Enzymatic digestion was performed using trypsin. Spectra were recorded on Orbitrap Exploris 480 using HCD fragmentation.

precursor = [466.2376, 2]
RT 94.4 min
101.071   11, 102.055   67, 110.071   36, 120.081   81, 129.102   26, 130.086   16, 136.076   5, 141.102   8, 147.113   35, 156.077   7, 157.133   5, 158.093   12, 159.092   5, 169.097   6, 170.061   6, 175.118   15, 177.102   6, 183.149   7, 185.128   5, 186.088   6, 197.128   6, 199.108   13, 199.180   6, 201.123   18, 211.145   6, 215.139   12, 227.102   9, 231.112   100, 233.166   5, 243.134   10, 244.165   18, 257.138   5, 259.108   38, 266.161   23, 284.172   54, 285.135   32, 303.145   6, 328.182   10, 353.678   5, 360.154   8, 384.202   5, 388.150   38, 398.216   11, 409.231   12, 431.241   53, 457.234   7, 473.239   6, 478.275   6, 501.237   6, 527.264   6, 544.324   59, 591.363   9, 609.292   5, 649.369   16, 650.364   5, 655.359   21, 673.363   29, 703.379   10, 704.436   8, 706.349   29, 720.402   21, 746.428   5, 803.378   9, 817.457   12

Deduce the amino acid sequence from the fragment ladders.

The precursor ion (m/z 466.2376, charge 2+) has a neutral mass of 930.461 Da.

Start at 19.018 (water plus a proton) and follow the y series from the C-terminus:
y1 147.113: +128.095 = K
y2 284.172: +137.059 = H
y3 431.241: +147.069 = F
y4 544.324: +113.083 = L/I
y5 673.363: +129.039 = E
Gap between the last y ion and the whole peptide (MH+): 258.10 = maybe E + E

b series, reading in from the N-terminus, initial value a proton (1.007):
b2 259.108: +258.101 = maybe E + E
b3 388.150: +129.042 = E
b4 501.237: +113.087 = L/I
Going from the last b ion to the whole peptide (MH+ minus water): 412.22 = an open gap

These singly charged ions give only part of the sequence: <gap 258.101>ELFHK. Mass does not tell L from I, so L stands for either.

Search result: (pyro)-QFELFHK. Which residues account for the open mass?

258.101: (pyro)-QF, 258.100 by calculation
Whole peptide: calculated 930.460 Da, measured 930.461.

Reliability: high, 99%
Labelled peaks: 101.071 (Q immonium) | 102.055 (E immonium) | 110.071 (H immonium) | 120.081 (F immonium) | 129.102 (y1-H2O) | 130.086 (y1-NH3) | 147.113 (y1) | 215.139 (internal EL-CO) | 231.112 (a2) | 243.134 (internal EL) | 257.138 (internal FH-CO) | 259.108 (b2) | 266.161 (y2-H2O) | 284.172 (y2) | 285.135 (internal FH) | 328.182 (y5-H2O++) | 360.154 (a3) | 388.150 (b3) | 398.216 (internal LFH) | 431.241 (y3) | 457.234 (precursor-H2O++) | 473.239 (a4) | 501.237 (b4) | 527.264 (internal ELFH) | 544.324 (y4) | 655.359 (y5-H2O) | 673.363 (y5)